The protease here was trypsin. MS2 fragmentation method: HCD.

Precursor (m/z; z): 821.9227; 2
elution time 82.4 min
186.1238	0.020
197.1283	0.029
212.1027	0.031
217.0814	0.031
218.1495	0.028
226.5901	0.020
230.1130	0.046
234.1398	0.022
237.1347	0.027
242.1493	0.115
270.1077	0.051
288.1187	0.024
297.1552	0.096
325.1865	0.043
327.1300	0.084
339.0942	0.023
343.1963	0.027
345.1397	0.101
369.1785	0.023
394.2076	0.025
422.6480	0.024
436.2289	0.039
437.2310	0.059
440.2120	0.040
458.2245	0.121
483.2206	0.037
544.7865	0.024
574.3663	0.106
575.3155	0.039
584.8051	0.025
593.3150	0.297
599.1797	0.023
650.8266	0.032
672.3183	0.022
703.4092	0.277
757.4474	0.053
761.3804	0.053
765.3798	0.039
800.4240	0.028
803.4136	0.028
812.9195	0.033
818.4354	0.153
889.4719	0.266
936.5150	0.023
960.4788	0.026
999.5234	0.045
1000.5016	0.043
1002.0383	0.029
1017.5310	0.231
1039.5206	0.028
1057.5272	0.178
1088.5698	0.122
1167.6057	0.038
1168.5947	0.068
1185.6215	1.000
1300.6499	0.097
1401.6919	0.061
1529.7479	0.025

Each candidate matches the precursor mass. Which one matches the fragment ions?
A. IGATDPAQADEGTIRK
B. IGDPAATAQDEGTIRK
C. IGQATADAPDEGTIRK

A
The matched b and y ions number 17 for A, 6 for B and 5 for C.

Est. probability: 0.99
Fragment ions:
m/z 212.1027: int. GAT-H2O
m/z 217.0814: int. TD
m/z 230.1130: int. GAT
m/z 242.1493: b3
m/z 270.1077: int. ATD-H2O
m/z 288.1187: int. ATD
m/z 297.1552: int. PAQ
m/z 325.1865: b4-H2O
m/z 343.1963: b4
m/z 345.1397: int. GATD
m/z 440.2120: b5-H2O
m/z 458.2245: b5
m/z 483.2206: int. PAQAD
m/z 544.7865: y10++
m/z 574.3663: y5
m/z 584.8051: y11-NH3++
m/z 593.3150: y11++
m/z 650.8266: y12++
m/z 703.4092: y6
m/z 765.3798: y15++
m/z 800.4240: y7-H2O
m/z 812.9195: precursor-H2O++
m/z 818.4354: y7
m/z 889.4719: y8
m/z 999.5234: y9-H2O
m/z 1000.5016: y9-NH3
m/z 1017.5310: y9
m/z 1088.5698: y10
m/z 1167.6057: y11-H2O
m/z 1168.5947: y11-NH3
m/z 1185.6215: y11
m/z 1300.6499: y12
m/z 1401.6919: y13
m/z 1529.7479: y15